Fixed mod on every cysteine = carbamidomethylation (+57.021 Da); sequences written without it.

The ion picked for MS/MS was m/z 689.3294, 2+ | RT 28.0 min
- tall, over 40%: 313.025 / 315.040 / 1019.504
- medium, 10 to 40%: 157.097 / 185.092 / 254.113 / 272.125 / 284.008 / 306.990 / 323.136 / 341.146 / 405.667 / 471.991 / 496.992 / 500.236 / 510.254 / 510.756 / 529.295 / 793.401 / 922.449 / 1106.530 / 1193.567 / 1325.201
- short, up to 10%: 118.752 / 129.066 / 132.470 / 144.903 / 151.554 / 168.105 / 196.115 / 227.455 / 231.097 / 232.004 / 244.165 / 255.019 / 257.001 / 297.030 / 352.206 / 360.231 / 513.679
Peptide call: SPSSPEYTPTSPK
How sure: firm
PTMs: none; Theoretical neutral mass: 1376.6460 Da; Precursor mass error: -1.3 ppm; Explained intensity: 46%; Bond coverage: 7 of 12; Protein match: DNA-directed RNA polymerase II subunit RPB1 (POLR2A, P24928); Protein's organism: Homo sapiens
What each peak is: a2 = 157.10, b2 = 185.09, y2 = 244.17, b3-H2O = 254.11, b3 = 272.13, b4-H2O = 341.15, y9++ = 510.25, y5 = 529.30, y7 = 793.40, y8 = 922.45, y9 = 1019.50, y10 = 1106.53, y11 = 1193.57

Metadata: In terms of species, the sample is from Homo sapiens. The fragmentation method was HCD.